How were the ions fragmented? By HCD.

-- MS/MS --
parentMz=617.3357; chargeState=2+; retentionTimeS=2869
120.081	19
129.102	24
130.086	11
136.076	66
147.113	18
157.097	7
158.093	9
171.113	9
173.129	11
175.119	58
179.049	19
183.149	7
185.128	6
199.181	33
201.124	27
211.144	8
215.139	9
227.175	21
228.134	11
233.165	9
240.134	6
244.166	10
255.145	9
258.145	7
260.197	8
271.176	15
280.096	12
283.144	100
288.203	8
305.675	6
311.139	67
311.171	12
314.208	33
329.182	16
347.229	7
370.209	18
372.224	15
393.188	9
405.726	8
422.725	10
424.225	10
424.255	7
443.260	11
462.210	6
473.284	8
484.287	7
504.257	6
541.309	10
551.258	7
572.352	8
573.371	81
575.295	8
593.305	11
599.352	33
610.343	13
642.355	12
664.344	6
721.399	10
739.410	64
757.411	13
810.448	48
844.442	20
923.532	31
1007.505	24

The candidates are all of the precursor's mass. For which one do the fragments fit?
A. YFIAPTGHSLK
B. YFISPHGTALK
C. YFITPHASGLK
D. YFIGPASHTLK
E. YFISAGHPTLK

A, that is, YFIAPTGHSLK.

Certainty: 0.99
Interpreted peaks: immonium F (120.081) | y1-H2O (129.102) | y1-NH3 (130.086) | immonium Y (136.076) | y1 (147.113) | internal-SL-CO (173.129) | internal-IA (185.128) | internal-SL (201.124) | y2 (260.197) | a2 (283.144) | b2 (311.139) | y3 (347.229) | y7²⁺ (370.209) | internal-PTGH (393.188) | y8²⁺ (405.726) | b3 (424.225) | y4 (484.287) | y5 (541.309) | internal-PTGHSL (593.305) | y6 (642.355) | y7-H2O (721.399) | y7 (739.410) | y8 (810.448) | y9 (923.532)